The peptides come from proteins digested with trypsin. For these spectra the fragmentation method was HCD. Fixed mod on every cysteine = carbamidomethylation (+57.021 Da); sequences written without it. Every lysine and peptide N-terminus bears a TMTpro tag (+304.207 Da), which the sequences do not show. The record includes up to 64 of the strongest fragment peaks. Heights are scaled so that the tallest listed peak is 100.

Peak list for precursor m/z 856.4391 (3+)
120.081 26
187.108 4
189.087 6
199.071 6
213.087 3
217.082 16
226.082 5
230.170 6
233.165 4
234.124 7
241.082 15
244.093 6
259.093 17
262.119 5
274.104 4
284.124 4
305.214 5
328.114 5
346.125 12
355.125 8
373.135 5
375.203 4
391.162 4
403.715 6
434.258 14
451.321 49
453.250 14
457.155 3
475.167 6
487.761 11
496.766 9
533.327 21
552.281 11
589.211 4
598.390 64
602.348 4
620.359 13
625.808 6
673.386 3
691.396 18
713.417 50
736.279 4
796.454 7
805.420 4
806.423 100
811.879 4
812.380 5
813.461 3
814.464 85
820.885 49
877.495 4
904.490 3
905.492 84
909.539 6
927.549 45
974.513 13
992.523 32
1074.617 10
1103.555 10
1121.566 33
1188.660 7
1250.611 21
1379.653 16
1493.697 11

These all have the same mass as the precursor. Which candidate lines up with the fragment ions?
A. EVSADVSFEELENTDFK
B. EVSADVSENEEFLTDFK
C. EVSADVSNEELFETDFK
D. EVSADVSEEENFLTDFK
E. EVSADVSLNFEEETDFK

Answer D: EVSADVSEEENFLTDFK. Matched fragment ions of the b and y series: 11 for A, 15 for B, 11 for C, 18 for D and 11 for E.

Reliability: 0.99
Fragment matches: y1 +K (451.321), y2 +F (598.390), y3 +D (713.417), y4 +T (814.464), y5 +L (927.549), y6 +F (1074.617), y7 +N (1188.660), b1 +E (434.258), b2 +V (533.327), b3 +S (620.359), b4 +A (691.396), b5 +D (806.423), b6 +V (905.492), b7 +S (992.523), b8 +E (1121.566), b9 +E (1250.611), b10 +E (1379.653), b11 +N (1493.697), y4-H2O (796.454), y5-H2O (909.539), b3-H2O (602.348), b4-H2O (673.386), b7-H2O (974.513), b8-H2O (1103.555), a6 (877.495), internal VS (187.108), internal SE-CO (189.087), internal SE-H2O (199.071), internal SE (217.082), internal EN-H2O (226.082), internal NF-CO (234.124), internal EE-H2O (241.082), internal EN (244.093), internal EE (259.093), internal NF (262.119), internal SAD (274.104), internal SEE-H2O (328.114), internal SEE (346.125), internal EEN-H2O (355.125), internal EEN (373.135), internal NFL (375.203), internal ENF (391.162), internal SEEE (475.167), Imm-F (120.081), cleaved tag (305.214)